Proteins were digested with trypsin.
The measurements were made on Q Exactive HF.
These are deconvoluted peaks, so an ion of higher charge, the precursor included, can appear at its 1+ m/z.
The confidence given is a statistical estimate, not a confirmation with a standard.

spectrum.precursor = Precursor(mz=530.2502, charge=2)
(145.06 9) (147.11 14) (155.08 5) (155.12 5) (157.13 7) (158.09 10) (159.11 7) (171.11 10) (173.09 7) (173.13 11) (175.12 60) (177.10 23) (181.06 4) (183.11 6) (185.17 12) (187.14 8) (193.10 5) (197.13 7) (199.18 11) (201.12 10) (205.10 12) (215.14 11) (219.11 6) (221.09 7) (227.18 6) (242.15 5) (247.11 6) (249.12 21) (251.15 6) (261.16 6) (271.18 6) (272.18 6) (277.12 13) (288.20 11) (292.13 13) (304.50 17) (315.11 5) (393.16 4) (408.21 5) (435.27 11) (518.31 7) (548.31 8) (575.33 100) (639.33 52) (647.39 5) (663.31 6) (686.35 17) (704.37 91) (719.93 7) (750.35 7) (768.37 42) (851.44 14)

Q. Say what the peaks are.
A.
| m/z | ion |
|---|---|
| 175.12 | y1 +R |
| 288.20 | y2 +I |
| 435.27 | y3 +F |
| 639.33 | y5 +GM(+15.99) |
| 768.37 | y6 +E |
| 145.06 | b2 +SG |
| 292.13 | b3 +F |
| 158.09 | y1-NH3 |
| 271.18 | y2-NH3 |
| 518.31 | y4-CH4SO |
| 575.33 | y5-CH4SO |
| 704.37 | y6-CH4SO |
| 750.35 | y6-H2O |
| 851.44 | y7-CH4SO |

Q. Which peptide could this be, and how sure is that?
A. SGFEGM(+15.99)FIR 99%

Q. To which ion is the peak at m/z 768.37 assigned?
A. m/z 768.37 is labelled y6, which refers to the last 6 residues (EGMFIR), charge 1+.

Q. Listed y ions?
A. y1, y2, y3, y5 and y6.